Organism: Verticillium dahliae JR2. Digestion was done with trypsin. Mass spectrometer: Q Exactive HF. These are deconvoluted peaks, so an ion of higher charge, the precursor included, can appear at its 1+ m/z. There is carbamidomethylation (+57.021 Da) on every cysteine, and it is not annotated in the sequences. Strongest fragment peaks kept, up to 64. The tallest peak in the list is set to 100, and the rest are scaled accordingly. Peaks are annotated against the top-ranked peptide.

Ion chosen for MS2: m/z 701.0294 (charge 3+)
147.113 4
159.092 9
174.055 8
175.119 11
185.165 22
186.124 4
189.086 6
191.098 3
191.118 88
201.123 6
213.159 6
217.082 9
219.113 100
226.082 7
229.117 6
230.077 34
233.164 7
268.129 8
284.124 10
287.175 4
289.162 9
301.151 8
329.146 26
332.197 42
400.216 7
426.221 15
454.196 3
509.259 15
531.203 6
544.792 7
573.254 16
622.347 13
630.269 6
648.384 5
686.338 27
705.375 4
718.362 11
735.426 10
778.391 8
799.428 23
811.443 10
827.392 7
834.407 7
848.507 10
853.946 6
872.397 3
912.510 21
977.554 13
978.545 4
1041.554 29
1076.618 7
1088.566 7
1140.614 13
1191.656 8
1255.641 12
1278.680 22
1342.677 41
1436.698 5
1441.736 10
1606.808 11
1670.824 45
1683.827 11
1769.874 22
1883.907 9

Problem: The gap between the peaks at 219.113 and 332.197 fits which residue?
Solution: gap=113.084; residue=leucine or isoleucine (L/I); residue mass=113.084

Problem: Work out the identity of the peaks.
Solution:
- 175.119: y1
- 289.162: y2
- 426.221: y3
- 573.254: y4
- 686.338: y5
- 799.428: y6
- 400.216: y6^2+
- 912.510: y7
- 1041.554: y8
- 1140.614: y9
- 1255.641: y10
- 1342.677: y11
- 1441.736: y12
- 778.391: y13^2+
- 1670.824: y14
- 1769.874: y15
- 219.113: b2
- 332.197: b3
- 509.259: y4-CH4SO
- 735.426: y6-CH4SO
- 848.507: y7-CH4SO
- 977.554: y8-CH4SO
- 1076.618: y9-CH4SO
- 1278.680: y11-CH4SO
- 1606.808: y14-CH4SO
- 827.392: y14-NH3^2+
- 191.118: a2
- 185.165: LV-CO internal
- 201.123: VE-CO internal
- 213.159: LV internal
- 229.117: VE internal
- 230.077: N[Deamidated]N internal
- 301.151: NVS internal
- 329.146: VN[Deamidated]N internal

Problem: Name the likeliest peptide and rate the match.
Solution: AFLVN[Deamidated]NVSDVELLLM[Oxidation]HNR (0.90); alternatively AFLVNN[Deamidated]VSDVELLLM[Oxidation]HNR (0.05)
Positional isomers that this scan does not fully resolve.

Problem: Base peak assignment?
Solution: The signal at m/z 219.113 corresponds to b2, namely the first 2 residues (AF), charge 1+.

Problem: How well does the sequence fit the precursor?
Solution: Error -0.5 ppm vs. calculated m/z 701.0297.

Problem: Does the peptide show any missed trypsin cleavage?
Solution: Zero.

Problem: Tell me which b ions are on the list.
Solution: b2 and b3.